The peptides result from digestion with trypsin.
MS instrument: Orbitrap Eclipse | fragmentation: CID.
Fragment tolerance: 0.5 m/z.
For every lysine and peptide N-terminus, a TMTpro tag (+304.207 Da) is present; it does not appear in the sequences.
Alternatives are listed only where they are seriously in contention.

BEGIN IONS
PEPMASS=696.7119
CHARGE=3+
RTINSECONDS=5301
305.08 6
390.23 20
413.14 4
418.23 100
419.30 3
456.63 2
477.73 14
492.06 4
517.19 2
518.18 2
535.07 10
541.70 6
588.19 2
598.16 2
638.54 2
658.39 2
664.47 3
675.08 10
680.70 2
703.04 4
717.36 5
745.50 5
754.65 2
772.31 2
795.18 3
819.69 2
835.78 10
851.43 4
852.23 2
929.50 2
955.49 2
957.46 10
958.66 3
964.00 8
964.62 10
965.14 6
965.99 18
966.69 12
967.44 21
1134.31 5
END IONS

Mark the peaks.
413.14 y4²⁺ | 477.73 y5²⁺ +E | 535.07 y6²⁺ +D | 835.78 y12²⁺ | 418.23 b1 +L | 517.19 b2 +V | 588.19 b3 +A | 1134.31 b8 | 957.46 b12²⁺ | 772.31 b5-H2O | 390.23 a1 | 419.30 b1 isotope

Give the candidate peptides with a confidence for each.
LVADSNDDEAFKR
Confidence in the match: 0.99

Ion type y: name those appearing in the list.
y4, y5, y6 and y12.

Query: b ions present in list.
b1, b2, b3, b8 and b12.

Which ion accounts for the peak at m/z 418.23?
It is b1 at m/z 418.23: the first residue (L), charge 1+.